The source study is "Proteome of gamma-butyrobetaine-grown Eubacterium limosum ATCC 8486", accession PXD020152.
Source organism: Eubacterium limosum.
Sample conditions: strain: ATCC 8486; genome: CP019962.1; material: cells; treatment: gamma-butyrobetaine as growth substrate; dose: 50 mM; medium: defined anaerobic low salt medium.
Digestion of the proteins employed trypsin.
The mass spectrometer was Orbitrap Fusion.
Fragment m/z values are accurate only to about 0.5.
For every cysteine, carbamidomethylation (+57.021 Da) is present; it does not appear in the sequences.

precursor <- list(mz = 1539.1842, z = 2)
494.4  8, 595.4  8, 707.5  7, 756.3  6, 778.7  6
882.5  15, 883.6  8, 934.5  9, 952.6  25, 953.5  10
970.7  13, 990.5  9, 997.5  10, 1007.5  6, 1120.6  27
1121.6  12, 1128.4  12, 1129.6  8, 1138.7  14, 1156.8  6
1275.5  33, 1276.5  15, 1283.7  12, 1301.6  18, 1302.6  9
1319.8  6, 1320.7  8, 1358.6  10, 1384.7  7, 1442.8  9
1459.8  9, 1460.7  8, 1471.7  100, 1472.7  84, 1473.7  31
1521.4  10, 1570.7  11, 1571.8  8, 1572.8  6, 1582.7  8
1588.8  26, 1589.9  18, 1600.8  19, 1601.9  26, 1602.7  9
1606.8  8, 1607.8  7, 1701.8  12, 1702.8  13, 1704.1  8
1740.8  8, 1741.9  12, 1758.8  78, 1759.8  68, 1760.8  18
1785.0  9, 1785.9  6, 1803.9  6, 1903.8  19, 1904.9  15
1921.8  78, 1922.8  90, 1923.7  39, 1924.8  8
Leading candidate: GYTAYAETISVYGTEPVFMDGDDTPYSK
Conf.: firm
Matched intensity: 72%
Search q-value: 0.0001
Residues whose order the peaks leave open: G1-E7, T8-I9, S10-V11, P16-V17, G21-D23, P25-K28
Fragment annotation: 494.4 y4; 595.4 y5 +T; 882.5 y8 +GDD; 997.5 y9 +D; 1128.4 y10 +M; 1275.5 y11 +F; 1471.7 y13 +PV; 1600.8 y14 +E; 1701.8 y15 +T; 1758.8 y16 +G; 1921.8 y17 +Y; 756.3 b7; 970.7 b9 +TI; 1156.8 b11 +SV; 1319.8 b12 +Y; 1606.8 b15 +GTE; 1582.7 y14-H2O; 1740.8 y16-H2O; 1903.8 y17-H2O; 1138.7 b11-H2O; 1301.6 b12-H2O; 1358.6 b13-H2O; 1588.8 b15-H2O; 952.6 y17-H2O++ or b9-H2O; 883.6 y8 isotope; 1129.6 y10 isotope; 1276.5 y11 isotope; 1302.6 b12-H2O isotope; 1472.7 y13 isotope; 1589.9 b15-H2O isotope; 1607.8 b15 isotope; 1702.8 y15 isotope; 1759.8 y16 isotope; 1904.9 y17-H2O isotope; 1922.8 y17 isotope